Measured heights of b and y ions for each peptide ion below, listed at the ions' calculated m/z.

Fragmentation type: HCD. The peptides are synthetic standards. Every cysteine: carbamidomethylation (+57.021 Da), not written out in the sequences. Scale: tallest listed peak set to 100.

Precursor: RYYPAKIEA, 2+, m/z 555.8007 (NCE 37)
779.420   77 = b6
651.325   100 = b5
580.288   5 = b4
511.277   6 = b8++
483.235   40 = b3
446.756   28 = b7++
320.172   7 = b2
219.098   8 = y2

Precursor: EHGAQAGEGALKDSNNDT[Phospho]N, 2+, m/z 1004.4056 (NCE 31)
1485.585   12 = y14
1465.667   10 = b15
1414.548   11 = y13
1264.592   11 = b13
1228.484   11 = y11
1171.463   9 = y10
1149.565   12 = b12
1100.426   9 = y9
1021.470   36 = b11
908.386   32 = b10
859.247   10 = y7
847.872   28 = b17++
837.349   12 = b9
790.358   11 = b16++
780.327   25 = b8
651.284   10 = b7
594.263   44 = b6
543.145   10 = y4
523.226   35 = b5
395.167   31 = b4
324.130   33 = b3
267.109   100 = b2
133.061   5 = y1

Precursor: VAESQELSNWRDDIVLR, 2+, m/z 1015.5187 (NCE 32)
1855.918   8 = b16
1742.834   5 = b15
1643.766   3 = b14
1530.682   39 = b13
1415.655   18 = b12
1300.628   3 = b11
1144.527   2 = b10
1072.590   3 = y8
965.984   3 = y16++
930.466   5 = y15++
865.945   41 = y14++
822.429   5 = y13++
765.845   5 = b13++
758.399   5 = y12++
757.373   5 = b7
730.409   13 = y6
693.878   30 = y11++
644.289   8 = b6
637.336   5 = y10++
615.382   48 = y5
593.820   3 = y9++
536.799   3 = y8++
515.246   5 = b5
500.355   100 = y4
387.271   11 = y3
387.187   3 = b4
300.155   10 = b3
288.203   11 = y2
175.119   80 = y1
171.113   20 = b2

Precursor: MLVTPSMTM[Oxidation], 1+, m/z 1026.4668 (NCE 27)
861.421   1 = b8
782.342   2 = y7
760.373   2 = b7
683.274   27 = y6
629.333   2 = b6
582.226   100 = y5
485.173   3 = y4
445.248   6 = b4
398.141   5 = y3
344.200   5 = b3
267.101   5 = y2
245.132   5 = b2
166.053   1 = y1